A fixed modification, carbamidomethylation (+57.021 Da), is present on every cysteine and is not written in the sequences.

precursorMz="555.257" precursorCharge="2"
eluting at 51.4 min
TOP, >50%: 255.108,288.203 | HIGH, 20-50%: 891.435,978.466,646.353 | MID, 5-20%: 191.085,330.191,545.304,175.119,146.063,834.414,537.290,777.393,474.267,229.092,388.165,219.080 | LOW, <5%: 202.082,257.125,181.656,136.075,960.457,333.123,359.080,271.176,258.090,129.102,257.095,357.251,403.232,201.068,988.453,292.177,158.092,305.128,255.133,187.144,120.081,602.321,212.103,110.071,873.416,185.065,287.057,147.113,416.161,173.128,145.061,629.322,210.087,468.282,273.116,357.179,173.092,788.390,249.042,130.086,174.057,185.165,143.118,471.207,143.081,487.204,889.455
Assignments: 175.119 -> y1 +R; 288.203 -> y2 +L; 403.232 -> y3 +D; 474.267 -> y4 +A; 545.304 -> y5 +A; 646.353 -> y6 +T; 777.393 -> y7 +M; 834.414 -> y8 +G; 891.435 -> y9 +G; 978.466 -> y10 +S; 219.080 -> b2 +MS; 333.123 -> b4 +GG; 158.092 -> y1-NH3; 271.176 -> y2-NH3; 629.322 -> y6-NH3; 960.457 -> y10-H2O; 201.068 -> b2-H2O; 258.090 -> b3-H2O; 191.085 -> a2; 305.128 -> a4; 143.081 -> int(AA); 145.061 -> int(SG); 173.092 -> int(TA); 202.082 -> int(SGG)
First choice: MSGGMTAADLR (prob. 99%)
Monoisotopic mass: 1108.5005 Da
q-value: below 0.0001
Organism: Mycobacterium tuberculosis
Precursor neutral mass: 1108.499 Da

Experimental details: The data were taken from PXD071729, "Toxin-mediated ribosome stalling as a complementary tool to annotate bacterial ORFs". The sample derives from Mycobacterium tuberculosis H37Rv. The sample was digested using trypsin. Data acquired on Orbitrap Eclipse.